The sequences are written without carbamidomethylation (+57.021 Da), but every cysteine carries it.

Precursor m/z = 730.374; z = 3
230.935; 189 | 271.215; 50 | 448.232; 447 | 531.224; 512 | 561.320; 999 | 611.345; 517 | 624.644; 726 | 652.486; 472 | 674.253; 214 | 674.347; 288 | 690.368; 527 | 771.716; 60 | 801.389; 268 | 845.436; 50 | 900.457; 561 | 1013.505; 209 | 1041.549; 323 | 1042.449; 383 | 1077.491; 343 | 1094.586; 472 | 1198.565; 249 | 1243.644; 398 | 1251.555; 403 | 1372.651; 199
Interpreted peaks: 448.232 [y_4], 561.320 [y_5], 690.368 [y_6], 1077.491 [y_9], 900.457 [b_8], 801.389 [y_7-H2O], 1094.586 [b_10-H2O]
Best match: VLEQGLMEVLEEEELAAMR
Posterior probability: 0.90
Mods: none
Formula: C93H157N23O33S2
Monoisotopic mass: 2188.0756 Da
Bonds covered: 5 of 18
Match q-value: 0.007
Protein match: Flagellar radial spoke protein 3 (RSP3, P12759)
Protein positions: 169-187
Taxon: Chlamydomonas reinhardtii
Neutral mass: 2188.100 Da
Residues the ladder does not order: V1-E8, V9-L10, A16-R19

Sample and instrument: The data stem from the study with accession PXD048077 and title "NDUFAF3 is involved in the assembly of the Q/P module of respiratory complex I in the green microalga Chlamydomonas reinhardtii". Taxonomy: Chlamydomonas reinhardtii. Protease: trypsin. These spectra were measured on Q Exactive.